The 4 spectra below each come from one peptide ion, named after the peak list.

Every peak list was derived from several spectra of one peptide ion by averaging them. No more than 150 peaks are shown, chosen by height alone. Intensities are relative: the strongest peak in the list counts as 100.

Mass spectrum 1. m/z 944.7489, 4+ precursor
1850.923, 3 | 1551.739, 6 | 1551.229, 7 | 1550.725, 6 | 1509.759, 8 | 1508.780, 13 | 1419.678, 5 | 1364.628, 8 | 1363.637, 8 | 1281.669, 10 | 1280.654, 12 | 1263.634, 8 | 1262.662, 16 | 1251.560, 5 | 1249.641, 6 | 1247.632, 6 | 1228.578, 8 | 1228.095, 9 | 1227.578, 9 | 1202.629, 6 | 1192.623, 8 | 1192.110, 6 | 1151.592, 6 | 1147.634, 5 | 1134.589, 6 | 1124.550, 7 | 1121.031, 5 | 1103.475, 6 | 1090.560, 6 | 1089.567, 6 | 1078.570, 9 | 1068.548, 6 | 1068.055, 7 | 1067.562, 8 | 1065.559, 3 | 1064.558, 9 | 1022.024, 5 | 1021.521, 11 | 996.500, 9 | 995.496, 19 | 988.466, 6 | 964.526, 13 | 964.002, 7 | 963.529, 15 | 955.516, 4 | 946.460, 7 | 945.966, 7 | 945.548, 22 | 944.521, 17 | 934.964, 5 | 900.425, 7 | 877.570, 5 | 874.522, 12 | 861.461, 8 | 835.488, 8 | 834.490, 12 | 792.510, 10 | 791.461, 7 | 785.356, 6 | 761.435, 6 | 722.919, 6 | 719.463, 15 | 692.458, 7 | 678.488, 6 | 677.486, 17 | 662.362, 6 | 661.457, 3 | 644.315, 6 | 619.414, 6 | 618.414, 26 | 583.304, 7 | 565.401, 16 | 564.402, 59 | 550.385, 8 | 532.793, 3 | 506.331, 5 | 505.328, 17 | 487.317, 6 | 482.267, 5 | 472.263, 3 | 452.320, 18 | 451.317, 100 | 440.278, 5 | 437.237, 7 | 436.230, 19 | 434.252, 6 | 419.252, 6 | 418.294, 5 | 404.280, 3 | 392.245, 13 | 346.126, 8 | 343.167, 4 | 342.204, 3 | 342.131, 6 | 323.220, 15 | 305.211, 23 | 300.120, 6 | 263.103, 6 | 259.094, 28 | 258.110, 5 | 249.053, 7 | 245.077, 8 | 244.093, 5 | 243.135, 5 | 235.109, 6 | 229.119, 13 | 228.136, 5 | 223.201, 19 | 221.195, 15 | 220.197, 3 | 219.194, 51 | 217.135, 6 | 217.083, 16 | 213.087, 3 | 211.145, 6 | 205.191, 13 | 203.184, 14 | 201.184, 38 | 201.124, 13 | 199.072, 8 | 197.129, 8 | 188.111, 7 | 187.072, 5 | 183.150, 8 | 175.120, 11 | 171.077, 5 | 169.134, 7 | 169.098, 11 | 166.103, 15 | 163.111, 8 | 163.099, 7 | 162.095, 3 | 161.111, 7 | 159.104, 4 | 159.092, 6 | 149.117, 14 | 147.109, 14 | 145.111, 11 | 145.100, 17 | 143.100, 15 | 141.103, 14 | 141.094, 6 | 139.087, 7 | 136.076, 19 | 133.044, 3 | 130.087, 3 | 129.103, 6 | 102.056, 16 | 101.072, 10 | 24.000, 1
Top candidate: [iTRAQ8plex]-SLLTN[Deamidated]ETSELDLLDQRPFDQTDFDILK[iTRAQ8plex] (99%)
Formula: C153[13C]14H267N39[15N]2O57
Calculated mass: 3774.9665 Da
From protein: Uncharacterized protein YheO (yheO, P64624)
Residues the ladder does not order: Q15-R16, P17-F23
Fragment assignments:
| m/z | ion |
|---|---|
| 101.07 | Q immonium |
| 102.06 | E immonium |
| 305.21 | whole tag |
| 342.20 | internal LDL |
| 346.13 | internal TN[Deamidated]E |
| 392.25 | b1 |
| 451.32 | y1 |
| 452.32 | y1 M+1 |
| 487.32 | b2-H2O |
| 505.33 | b2 |
| 506.33 | b2 M+1 |
| 564.40 | y2 |
| 565.40 | y2 M+1 |
| 618.41 | b3 |
| 619.41 | b3 M+1 |
| 677.49 | y3 |
| 678.49 | y3 M+1 |
| 719.46 | b4 |
| 792.51 | y4 |
| 834.49 | b5 |
| 835.49 | b5 M+1 |
| 955.52 | y13-NH3 2+ |
| 963.53 | b6 |
| 964.00 | y13 2+ |
| 964.53 | b6 M+1 |
| 1021.52 | y14 2+ |
| 1022.02 | y14 2+ M+1 |
| 1064.56 | b7 |
| 1065.56 | b7 M+1 |
| 1067.56 | b16 2+ |
| 1068.06 | b16 2+ M+1 |
| 1068.55 | b16 2+ M+2 |
| 1134.59 | y16 2+ |
| 1151.59 | b8 |
| 1192.11 | y17 2+ |
| 1192.62 | y17 2+ M+1 |
| 1262.66 | b9-H2O |
| 1263.63 | b9-NH3 |
| 1280.65 | b9 |
| 1281.67 | b9 M+1 |
| 1508.78 | b11 |
| 1509.76 | b11 M+1 |

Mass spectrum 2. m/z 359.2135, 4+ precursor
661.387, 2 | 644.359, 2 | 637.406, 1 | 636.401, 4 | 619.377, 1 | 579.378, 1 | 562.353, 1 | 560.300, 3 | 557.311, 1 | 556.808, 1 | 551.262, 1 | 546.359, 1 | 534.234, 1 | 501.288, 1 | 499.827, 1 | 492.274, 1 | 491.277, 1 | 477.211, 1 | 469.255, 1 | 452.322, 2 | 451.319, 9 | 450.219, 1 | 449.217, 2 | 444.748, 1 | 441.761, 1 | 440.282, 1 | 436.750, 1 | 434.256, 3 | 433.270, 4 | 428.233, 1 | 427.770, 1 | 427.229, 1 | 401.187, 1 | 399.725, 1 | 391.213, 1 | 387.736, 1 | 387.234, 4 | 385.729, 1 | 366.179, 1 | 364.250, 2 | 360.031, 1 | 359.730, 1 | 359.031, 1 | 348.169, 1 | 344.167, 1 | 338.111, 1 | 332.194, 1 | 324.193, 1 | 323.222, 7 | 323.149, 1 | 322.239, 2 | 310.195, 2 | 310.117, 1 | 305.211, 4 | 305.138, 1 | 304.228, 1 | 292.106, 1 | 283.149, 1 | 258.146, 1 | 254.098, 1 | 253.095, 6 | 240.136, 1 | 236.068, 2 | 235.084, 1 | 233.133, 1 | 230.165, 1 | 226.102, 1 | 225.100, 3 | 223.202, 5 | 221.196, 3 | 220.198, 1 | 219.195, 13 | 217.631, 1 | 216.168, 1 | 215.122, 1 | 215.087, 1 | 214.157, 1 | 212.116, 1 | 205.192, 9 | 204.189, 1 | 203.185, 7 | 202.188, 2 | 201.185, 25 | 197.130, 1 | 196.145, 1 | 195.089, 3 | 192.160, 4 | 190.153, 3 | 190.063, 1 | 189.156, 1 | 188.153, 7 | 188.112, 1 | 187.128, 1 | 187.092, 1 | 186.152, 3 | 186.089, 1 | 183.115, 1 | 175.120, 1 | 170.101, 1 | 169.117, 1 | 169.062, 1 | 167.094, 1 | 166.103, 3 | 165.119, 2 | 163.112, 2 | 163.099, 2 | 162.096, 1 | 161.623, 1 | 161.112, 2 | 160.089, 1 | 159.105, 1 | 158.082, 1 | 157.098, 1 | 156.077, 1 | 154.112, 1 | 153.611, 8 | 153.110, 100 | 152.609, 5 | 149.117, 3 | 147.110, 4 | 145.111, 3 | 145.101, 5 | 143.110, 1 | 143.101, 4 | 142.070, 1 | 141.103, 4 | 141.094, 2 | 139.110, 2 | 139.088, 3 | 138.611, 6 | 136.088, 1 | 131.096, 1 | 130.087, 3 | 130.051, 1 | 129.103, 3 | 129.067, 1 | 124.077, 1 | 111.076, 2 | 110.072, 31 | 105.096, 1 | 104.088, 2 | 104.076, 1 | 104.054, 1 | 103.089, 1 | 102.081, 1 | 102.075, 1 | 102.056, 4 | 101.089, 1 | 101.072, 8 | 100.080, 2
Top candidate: [iTRAQ8plex]-QLDHGQK[iTRAQ8plex] (99%)
Formula: C48[13C]14H104N18[15N]2O18
Calculated mass: 1432.8248 Da
From protein: ATP synthase subunit alpha (atpA, P0ABB0)
Residues the ladder does not order: none
Fragment assignments:
| m/z | ion |
|---|---|
| 101.07 | Q immonium |
| 102.08 | Q immonium M+1 |
| 110.07 | H immonium |
| 111.08 | H immonium M+1 |
| 305.21 | whole tag |
| 310.20 | y3-NH3 2+ |
| 387.23 | y4 2+ |
| 387.74 | y4 2+ M+1 |
| 391.21 | b4-NH3 2+ |
| 399.73 | b4 2+ |
| 428.23 | b5 2+ |
| 433.27 | b1 |
| 444.75 | y5 2+ |
| 451.32 | y1 |
| 452.32 | y1 M+1 |
| 492.27 | b6 2+ |
| 501.29 | y6 2+ |
| 546.36 | b2 |
| 562.35 | y2-NH3 |
| 579.38 | y2 |
| 619.38 | y3-NH3 |
| 636.40 | y3 |
| 637.41 | y3 M+1 |
| 644.36 | b3-NH3 |
| 661.39 | b3 |

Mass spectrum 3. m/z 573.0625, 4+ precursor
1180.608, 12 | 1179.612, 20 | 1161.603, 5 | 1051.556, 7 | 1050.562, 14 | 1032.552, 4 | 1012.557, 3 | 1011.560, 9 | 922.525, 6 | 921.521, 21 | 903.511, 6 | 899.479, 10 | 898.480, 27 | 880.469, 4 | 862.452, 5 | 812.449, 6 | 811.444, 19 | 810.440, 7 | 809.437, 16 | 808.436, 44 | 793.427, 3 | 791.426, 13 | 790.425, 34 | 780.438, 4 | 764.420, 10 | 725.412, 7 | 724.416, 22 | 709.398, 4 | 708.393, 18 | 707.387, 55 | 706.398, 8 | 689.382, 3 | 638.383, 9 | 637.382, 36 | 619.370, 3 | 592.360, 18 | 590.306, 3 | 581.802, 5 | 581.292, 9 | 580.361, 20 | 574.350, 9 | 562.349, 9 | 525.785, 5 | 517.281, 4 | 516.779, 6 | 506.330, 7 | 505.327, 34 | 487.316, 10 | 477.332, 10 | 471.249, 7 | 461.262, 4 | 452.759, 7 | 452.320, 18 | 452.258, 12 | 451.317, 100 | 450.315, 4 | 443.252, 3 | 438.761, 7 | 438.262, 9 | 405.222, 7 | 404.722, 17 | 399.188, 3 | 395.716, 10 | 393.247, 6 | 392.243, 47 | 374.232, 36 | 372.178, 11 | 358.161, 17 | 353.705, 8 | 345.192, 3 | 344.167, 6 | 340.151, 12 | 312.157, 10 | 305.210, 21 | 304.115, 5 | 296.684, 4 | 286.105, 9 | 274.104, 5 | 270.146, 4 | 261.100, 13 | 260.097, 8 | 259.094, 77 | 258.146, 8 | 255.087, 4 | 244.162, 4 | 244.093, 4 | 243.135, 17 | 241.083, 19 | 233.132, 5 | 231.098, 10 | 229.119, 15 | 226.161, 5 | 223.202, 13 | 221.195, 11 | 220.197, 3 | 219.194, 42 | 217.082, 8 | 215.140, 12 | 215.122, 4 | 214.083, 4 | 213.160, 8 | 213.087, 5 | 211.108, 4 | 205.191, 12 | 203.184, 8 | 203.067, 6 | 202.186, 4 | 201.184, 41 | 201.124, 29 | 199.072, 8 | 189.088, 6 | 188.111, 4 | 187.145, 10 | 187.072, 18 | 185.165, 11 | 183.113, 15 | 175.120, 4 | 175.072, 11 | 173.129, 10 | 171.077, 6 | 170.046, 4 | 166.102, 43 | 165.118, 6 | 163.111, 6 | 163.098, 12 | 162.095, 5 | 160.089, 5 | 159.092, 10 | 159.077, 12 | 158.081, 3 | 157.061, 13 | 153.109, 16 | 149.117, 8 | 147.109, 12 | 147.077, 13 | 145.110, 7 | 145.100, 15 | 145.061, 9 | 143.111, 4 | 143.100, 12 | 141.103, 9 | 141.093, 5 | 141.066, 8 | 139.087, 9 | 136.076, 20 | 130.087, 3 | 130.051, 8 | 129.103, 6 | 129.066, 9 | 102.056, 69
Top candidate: [iTRAQ8plex]-SLSDTLEEVLSSSGEK[iTRAQ8plex] (99%)
Formula: C83[13C]14H165N23[15N]2O37
Calculated mass: 2288.2209 Da
From protein: Uncharacterized protein YqjD (yqjD, P64581)
Residues the ladder does not order: none
Fragment assignments:
| m/z | ion |
|---|---|
| 102.06 | E immonium |
| 226.16 | y1 2+ |
| 274.10 | internal SGE |
| 286.11 | internal SDT-H2O |
| 304.12 | internal SDT |
| 305.21 | whole tag |
| 340.15 | internal EEV-H2O |
| 353.71 | y4-H2O 2+ |
| 358.16 | internal EEV |
| 372.18 | internal LEE |
| 392.24 | b1 |
| 393.25 | b1 M+1 |
| 451.32 | y1 |
| 452.32 | y1 M+1 |
| 471.25 | internal LEEV |
| 477.33 | a2 |
| 487.32 | b2-H2O |
| 505.33 | b2 |
| 506.33 | b2 M+1 |
| 562.35 | y2-H2O |
| 580.36 | y2 |
| 592.36 | b3 |
| 619.37 | y3-H2O |
| 637.38 | y3 |
| 638.38 | y3 M+1 |
| 689.38 | b4-H2O |
| 706.40 | y4-H2O |
| 707.39 | b4 |
| 708.39 | b4 M+1 |
| 709.40 | b4 M+2 |
| 724.42 | y4 |
| 725.41 | y4 M+1 |
| 780.44 | a5 |
| 790.43 | b5-H2O |
| 791.43 | b5-H2O M+1 |
| 793.43 | y5-H2O |
| 808.44 | b5 |
| 809.44 | b5 M+1 |
| 810.44 | b5 M+2 |
| 811.44 | y5 |
| 812.45 | y5 M+1 |
| 880.47 | y6-H2O |
| 898.48 | y6 |
| 899.48 | y6 M+1 |
| 903.51 | b6-H2O |
| 921.52 | b6 |
| 922.53 | b6 M+1 |
| 1011.56 | y7 |
| 1012.56 | y7 M+1 |
| 1032.55 | b7-H2O |
| 1050.56 | b7 |
| 1051.56 | b7 M+1 |
| 1161.60 | b8-H2O |
| 1179.61 | b8 |
| 1180.61 | b8 M+1 |

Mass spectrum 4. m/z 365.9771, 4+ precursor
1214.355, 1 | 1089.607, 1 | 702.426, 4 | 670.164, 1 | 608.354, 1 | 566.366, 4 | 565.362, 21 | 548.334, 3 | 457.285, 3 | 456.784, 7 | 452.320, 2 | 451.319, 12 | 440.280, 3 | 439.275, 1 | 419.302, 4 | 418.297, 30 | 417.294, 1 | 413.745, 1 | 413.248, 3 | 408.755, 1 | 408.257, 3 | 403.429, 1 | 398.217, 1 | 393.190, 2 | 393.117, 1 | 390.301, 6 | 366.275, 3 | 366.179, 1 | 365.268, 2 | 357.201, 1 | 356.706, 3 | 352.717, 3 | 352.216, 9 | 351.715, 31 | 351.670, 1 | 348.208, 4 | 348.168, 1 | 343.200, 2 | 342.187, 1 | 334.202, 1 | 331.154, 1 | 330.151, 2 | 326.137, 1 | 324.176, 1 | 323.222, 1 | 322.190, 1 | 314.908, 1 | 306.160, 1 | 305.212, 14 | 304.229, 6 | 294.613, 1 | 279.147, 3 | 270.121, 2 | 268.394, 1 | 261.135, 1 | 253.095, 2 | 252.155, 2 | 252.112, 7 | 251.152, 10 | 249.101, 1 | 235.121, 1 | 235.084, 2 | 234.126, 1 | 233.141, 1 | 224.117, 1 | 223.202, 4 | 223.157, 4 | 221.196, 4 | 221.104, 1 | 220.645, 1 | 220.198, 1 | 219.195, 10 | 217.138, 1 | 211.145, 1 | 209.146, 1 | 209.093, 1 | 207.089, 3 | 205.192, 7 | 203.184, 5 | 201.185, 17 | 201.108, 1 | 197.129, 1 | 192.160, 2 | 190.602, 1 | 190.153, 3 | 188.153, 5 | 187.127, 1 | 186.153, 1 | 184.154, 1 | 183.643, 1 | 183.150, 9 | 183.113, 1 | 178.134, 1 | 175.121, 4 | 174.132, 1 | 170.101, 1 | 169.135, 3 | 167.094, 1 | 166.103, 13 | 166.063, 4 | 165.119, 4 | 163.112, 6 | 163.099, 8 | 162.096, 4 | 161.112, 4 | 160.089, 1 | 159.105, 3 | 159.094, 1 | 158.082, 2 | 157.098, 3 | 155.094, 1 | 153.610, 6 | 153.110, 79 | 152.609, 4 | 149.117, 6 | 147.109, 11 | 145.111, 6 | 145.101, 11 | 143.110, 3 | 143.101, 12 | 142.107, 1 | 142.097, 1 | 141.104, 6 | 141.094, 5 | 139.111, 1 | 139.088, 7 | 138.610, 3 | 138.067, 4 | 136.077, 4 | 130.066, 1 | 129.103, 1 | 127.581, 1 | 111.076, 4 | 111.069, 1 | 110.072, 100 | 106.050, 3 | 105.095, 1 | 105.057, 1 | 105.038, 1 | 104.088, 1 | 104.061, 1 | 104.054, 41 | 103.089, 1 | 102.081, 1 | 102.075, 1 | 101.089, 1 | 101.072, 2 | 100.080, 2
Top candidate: [iTRAQ8plex]-LMPLHNK[iTRAQ8plex] (99%)
Formula: C52[13C]14H113N17[15N]2O15S
Calculated mass: 1459.8795 Da
From protein: 4-hydroxy-tetrahydrodipicolinate synthase (dapA, P0A6L2)
Residues the ladder does not order: none
Fragment assignments:
| m/z | ion |
|---|---|
| 104.05 | M immonium |
| 110.07 | H immonium |
| 111.08 | H immonium M+1 |
| 183.15 | internal PL-CO |
| 184.15 | internal PL-CO M+1 |
| 211.15 | internal PL |
| 223.16 | internal LH-CO |
| 224.12 | internal HN-CO |
| 251.15 | internal LH |
| 252.11 | internal HN |
| 252.16 | internal LH M+1 |
| 305.21 | whole tag |
| 342.19 | internal MPL |
| 343.20 | y3-NH3 2+ |
| 348.21 | internal PLH |
| 351.72 | y3 2+ |
| 352.22 | y3 2+ M+1 |
| 352.72 | y3 2+ M+2 |
| 390.30 | a1 |
| 408.26 | y4 2+ |
| 408.76 | y4 2+ M+1 |
| 418.30 | b1 |
| 419.30 | b1 M+1 |
| 451.32 | y1 |
| 452.32 | y1 M+1 |
| 456.78 | y5 2+ |
| 457.29 | y5 2+ M+1 |
| 548.33 | y2-NH3 |
| 565.36 | y2 |
| 566.37 | y2 M+1 |
| 702.43 | y3 |

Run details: The biological material was derived from Escherichia coli. Acquired with HCD fragmentation.